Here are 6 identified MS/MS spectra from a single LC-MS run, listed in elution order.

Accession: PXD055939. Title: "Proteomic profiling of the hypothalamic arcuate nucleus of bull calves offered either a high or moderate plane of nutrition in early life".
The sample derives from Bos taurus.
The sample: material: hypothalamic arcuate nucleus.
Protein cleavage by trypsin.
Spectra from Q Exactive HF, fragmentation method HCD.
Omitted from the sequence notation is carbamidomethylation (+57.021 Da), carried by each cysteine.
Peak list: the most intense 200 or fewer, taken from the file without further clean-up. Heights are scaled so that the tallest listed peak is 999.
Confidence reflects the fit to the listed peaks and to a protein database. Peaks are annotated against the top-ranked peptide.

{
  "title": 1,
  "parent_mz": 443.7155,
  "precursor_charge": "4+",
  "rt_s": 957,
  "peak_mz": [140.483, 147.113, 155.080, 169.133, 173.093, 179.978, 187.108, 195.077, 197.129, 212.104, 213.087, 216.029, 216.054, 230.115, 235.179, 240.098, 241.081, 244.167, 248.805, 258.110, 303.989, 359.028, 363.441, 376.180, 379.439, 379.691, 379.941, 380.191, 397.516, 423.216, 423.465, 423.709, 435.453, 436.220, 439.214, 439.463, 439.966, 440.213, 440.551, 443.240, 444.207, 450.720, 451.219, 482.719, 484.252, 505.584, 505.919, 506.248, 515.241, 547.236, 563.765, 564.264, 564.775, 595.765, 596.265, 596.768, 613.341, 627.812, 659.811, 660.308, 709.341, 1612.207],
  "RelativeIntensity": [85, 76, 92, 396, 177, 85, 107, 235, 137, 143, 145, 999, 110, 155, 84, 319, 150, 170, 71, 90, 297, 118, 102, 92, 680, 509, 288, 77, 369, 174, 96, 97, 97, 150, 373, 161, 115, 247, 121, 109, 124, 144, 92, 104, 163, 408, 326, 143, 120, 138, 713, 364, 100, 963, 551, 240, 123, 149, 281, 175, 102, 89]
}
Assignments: 482.719 = y8(2+), 547.236 = y9(2+) +E, 595.765 = y10(2+) +P, 397.516 = y10(3+), 659.811 = y11(2+) +K, 709.341 = y12(2+) +V, 505.584 = y13(3+) +P, 379.439 = y13(4+), 258.110 = b2 +QE, 443.240 = y4-CH4SO, 450.720 = y8-CH4SO(2+), 515.241 = y9-CH4SO(2+), 563.765 = y10-CH4SO(2+), 627.812 = y11-CH4SO(2+), 240.098 = b2-H2O, 241.081 = b2-NH3, 436.220 = b4-H2O, 230.115 = a2, 439.214 = precursor-H2O(4+), 439.463 = precursor-NH3(4+), 379.691 = y13(4+) isotope, 379.941 = y13(4+) 2nd isotope, 380.191 = y13(4+) 3rd isotope, 451.219 = y8-CH4SO(2+) isotope, 505.919 = y13(3+) isotope, 564.264 = y10-CH4SO(2+) isotope, 596.265 = y10(2+) isotope, 596.768 = y10(2+) 2nd isotope, 660.308 = y11(2+) isotope
Leading candidate: QEPVKPEEGRDM(ox)ANR (confidence 0.90)
Modified residues: oxidation on M12
Precursor mass error: +0.6 ppm
Explained intensity: 61%
Source protein: Transforming protein RhoA (RHOA, P61585)

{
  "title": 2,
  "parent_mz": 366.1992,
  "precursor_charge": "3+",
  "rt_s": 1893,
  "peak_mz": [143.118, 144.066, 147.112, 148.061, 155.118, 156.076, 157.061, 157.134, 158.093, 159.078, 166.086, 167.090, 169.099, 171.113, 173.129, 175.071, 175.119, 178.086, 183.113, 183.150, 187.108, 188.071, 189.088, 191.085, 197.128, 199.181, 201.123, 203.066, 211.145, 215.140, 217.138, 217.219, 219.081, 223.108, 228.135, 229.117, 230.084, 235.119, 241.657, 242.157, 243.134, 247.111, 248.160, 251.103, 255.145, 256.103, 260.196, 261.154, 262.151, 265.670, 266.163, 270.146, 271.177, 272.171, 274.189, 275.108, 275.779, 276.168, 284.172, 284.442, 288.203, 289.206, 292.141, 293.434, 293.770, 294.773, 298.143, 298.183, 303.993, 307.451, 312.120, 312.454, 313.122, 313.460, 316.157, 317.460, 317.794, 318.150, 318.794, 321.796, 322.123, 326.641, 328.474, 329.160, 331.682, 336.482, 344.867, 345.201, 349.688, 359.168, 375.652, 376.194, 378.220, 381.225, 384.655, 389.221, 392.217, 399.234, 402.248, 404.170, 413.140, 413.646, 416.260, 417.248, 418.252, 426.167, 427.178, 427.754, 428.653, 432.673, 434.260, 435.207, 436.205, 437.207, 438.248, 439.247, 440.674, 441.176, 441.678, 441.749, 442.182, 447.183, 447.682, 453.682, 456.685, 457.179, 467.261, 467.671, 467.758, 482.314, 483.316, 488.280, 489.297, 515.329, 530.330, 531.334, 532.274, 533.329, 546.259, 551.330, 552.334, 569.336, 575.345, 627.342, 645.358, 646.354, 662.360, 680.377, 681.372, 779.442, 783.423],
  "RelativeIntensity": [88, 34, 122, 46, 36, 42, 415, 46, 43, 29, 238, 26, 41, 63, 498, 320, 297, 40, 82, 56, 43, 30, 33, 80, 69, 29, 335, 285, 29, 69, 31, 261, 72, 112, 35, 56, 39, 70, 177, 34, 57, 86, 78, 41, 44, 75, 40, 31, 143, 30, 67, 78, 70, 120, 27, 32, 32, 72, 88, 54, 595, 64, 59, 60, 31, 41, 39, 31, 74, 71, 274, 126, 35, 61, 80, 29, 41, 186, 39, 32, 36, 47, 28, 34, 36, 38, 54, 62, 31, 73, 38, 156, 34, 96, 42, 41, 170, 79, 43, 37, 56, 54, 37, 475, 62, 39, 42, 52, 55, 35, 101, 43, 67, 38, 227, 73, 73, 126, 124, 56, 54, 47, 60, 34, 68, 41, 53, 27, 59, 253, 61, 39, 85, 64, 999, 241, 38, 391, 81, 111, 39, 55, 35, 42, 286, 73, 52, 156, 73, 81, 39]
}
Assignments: 147.112 = y1 +K, 284.172 = y2 +H, 381.225 = y3 +P, 438.248 = y4 +G, 551.330 = y5 +L, 276.168 = y5(2+), 680.377 = y6 +E, 779.442 = y7 +V, 247.111 = b2 +VM(ox), 318.150 = b3 +A, 546.259 = b5 +VE, 266.163 = y2-H2O, 662.360 = y6-H2O, 331.682 = y6-H2O(2+), 183.113 = b2-CH4SO, 344.867 = precursor-CH4SO(3+), 345.201 = precursor-CH4SO(3+) isotope, 439.247 = y4 isotope, 552.334 = y5 isotope
Leading candidate: VM(ox)AVELGPHK (confidence 0.90)
Modified residues: oxidation on M2
Precursor mass error: +1.0 ppm
Explained intensity: 12%
Source protein: L-xylulose reductase (DCXR, Q1JP75)

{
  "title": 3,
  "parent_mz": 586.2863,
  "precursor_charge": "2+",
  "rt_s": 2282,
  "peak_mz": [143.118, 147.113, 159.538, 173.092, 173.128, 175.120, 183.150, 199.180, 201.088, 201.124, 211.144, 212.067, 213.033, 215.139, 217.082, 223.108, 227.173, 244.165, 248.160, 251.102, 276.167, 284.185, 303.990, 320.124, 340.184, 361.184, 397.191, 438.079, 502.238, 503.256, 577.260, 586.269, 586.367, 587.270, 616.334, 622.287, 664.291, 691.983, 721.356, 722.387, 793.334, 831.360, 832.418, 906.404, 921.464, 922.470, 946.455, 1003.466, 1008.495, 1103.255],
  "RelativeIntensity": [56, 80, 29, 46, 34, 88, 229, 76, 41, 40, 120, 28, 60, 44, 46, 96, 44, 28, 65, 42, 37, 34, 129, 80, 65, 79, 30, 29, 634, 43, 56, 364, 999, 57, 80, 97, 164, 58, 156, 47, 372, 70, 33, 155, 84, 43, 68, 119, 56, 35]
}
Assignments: 147.113 = y1 +K, 248.160 = y2 +T, 622.287 = y5 +MQD, 721.356 = y6 +V, 361.184 = y6(2+), 921.464 = y8 +SI, 1008.495 = y9 +S, 251.102 = b2 +YS, 320.124 = b3-H2O, 906.404 = b8-H2O, 223.108 = a2, 922.470 = y8 isotope
Leading candidate: YSSIVMQDTK (confidence 0.99)
Modified residues: none
Precursor mass error: -0.9 ppm
Explained intensity: 19%
Source protein: Armadillo like helical domain containing 3 (ARMH3, F1MSE5)

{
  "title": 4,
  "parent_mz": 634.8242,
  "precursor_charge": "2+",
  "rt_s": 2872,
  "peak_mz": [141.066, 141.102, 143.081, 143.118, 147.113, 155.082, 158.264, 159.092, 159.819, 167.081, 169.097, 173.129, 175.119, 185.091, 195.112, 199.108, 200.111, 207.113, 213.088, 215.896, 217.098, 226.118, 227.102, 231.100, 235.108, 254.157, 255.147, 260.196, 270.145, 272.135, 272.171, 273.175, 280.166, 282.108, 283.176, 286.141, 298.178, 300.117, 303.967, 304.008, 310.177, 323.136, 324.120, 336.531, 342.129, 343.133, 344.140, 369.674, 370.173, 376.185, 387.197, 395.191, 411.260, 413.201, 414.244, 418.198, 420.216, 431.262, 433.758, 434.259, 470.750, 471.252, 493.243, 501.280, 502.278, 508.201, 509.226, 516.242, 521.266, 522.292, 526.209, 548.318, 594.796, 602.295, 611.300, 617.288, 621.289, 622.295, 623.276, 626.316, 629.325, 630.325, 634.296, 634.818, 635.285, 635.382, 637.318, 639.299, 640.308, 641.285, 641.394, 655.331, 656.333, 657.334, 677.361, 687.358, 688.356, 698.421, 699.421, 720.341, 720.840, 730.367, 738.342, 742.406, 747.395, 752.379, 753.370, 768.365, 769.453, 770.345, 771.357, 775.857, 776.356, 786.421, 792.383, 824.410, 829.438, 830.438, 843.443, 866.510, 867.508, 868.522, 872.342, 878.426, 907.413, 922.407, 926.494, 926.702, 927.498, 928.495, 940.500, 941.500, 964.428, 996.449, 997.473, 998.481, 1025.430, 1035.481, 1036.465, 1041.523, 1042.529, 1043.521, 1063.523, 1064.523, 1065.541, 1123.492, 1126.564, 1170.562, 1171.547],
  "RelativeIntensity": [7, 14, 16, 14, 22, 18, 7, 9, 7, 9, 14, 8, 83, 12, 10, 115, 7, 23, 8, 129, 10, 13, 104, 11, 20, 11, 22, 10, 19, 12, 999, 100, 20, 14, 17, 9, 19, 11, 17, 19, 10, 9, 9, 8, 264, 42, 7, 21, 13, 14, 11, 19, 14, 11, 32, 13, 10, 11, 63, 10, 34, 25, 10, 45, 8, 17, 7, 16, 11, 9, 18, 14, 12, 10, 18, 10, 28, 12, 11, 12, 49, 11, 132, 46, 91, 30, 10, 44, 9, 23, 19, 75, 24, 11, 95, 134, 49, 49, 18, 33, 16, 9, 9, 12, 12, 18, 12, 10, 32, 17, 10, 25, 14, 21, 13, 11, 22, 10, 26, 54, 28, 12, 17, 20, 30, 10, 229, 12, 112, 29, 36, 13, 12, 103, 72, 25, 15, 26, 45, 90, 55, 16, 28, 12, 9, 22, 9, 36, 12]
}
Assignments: 175.119 = y1 +R, 414.244 = y4 +PAA, 501.280 = y5 +S, 687.358 = y6 +W, 786.421 = y7 +V, 843.443 = y8 +G, 940.500 = y9 +P, 470.750 = y9(2+), 1126.564 = y11 +EG, 143.081 = b2 +AA, 768.365 = b8, 626.316 = precursor-NH3(2+), 634.818 = precursor(2+), 159.092 = imm(W), 471.252 = y9(2+) isotope, 502.278 = y5 isotope, 688.356 = y6 isotope, 941.500 = y9 isotope
Leading candidate: AAEGPGVWSPAAR (confidence 0.90)
Modified residues: none
Precursor mass error: +2.3 ppm
Explained intensity: 11%
Source protein: Transmembrane p24 trafficking protein family member 8 (TMED8, E1BNI6)

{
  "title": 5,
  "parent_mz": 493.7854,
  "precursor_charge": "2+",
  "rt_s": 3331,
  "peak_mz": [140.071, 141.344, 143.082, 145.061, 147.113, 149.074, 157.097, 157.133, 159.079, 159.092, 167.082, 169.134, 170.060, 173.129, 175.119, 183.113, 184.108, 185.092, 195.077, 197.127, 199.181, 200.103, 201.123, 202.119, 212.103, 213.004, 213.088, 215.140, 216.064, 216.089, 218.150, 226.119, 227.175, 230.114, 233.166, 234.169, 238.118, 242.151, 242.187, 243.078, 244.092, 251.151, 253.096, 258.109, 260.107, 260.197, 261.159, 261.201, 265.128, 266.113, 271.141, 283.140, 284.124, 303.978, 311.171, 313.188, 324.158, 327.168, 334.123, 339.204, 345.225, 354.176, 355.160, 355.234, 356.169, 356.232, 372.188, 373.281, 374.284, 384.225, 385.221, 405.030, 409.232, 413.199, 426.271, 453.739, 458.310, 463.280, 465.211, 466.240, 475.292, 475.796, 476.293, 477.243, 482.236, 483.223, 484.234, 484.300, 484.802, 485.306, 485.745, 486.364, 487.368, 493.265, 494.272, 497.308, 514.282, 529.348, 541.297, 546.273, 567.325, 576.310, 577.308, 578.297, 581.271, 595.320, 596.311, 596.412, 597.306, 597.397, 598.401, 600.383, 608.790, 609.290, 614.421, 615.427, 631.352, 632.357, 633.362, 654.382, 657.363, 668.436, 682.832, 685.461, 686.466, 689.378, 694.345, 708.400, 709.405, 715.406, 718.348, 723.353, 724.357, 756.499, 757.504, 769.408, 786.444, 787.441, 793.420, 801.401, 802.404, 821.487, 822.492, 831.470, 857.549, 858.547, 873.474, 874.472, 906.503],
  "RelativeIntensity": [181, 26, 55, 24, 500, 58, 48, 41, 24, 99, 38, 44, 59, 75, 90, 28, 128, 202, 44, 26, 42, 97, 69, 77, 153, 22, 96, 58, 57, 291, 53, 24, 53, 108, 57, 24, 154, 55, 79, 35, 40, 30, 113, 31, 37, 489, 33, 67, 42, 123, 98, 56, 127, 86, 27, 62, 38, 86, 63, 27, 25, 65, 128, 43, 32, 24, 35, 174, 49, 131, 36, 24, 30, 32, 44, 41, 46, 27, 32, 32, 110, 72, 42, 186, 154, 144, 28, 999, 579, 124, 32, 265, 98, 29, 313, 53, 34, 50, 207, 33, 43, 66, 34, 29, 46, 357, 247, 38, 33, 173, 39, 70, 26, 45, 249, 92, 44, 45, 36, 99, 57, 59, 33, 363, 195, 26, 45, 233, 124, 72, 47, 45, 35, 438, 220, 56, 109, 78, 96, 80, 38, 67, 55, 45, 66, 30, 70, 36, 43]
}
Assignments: 175.119 = y1 +R, 345.225 = y3 +LG, 458.310 = y4 +L, 529.348 = y5 +A, 600.383 = y6 +A, 715.406 = y7 +D, 786.444 = y8 +A, 873.474 = y9 +S, 201.123 = b2 +LS, 769.408 = y8-NH3, 385.221 = y8-NH3(2+), 183.113 = b2-H2O, 173.129 = a2, 787.441 = y8 isotope, 874.472 = y9 isotope
Leading candidate: LSADAALLGR (confidence 0.90)
Modified residues: none
Precursor mass error: +0.6 ppm
Explained intensity: 6%
Source protein: ATP binding cassette subfamily B member 10 (ABCB10, A0AAA9SRL8)
Probable second peptide in the scan: SQIHDIVLVGGSTR (3+, m/z 494.61): 466.240 = b4, 477.243 = y5, 576.310 = y6, 581.271 = b5, 793.420 = b7, 906.503 = b8

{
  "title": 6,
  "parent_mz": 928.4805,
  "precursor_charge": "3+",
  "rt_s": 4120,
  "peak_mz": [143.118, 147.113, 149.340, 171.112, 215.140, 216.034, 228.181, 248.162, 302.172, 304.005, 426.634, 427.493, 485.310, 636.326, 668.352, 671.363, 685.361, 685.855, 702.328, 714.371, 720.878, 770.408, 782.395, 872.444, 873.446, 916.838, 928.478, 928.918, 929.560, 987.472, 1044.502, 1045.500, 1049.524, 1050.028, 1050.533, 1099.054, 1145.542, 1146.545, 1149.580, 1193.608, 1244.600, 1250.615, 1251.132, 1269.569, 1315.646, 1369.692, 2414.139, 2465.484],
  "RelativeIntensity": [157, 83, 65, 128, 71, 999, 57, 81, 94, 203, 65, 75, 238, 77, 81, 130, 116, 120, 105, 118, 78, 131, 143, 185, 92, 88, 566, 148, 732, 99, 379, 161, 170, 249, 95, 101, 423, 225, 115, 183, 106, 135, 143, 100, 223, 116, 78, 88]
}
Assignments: 147.113 = y1 +K, 485.310 = y5, 714.371 = y7 +ND, 872.444 = y9 +GT, 987.472 = y10 +D, 1044.502 = y11 +G, 1145.542 = y12 +T, 1244.600 = y13 +V, 1315.646 = y14 +A, 1049.524 = y21(2+), 1099.054 = y22(2+) +V, 1149.580 = y23(2+) +T, 1250.615 = y25(2+) +DS, 171.112 = b2 +GI, 1369.692 = b13, 685.361 = b13(2+), 770.408 = b15(2+) +VA, 668.352 = b7-H2O, 143.118 = a2, 928.478 = precursor(3+), 873.446 = y9 isotope, 1045.500 = y11 isotope, 1050.028 = y21(2+) isotope, 1050.533 = y21(2+) 2nd isotope, 1146.545 = y12 isotope
Leading candidate: GIIDSTVGDQRQVVAVTGDGTNDGPALK (confidence 0.99)
Modified residues: none
Precursor mass error: +3.6 ppm
Explained intensity: 53%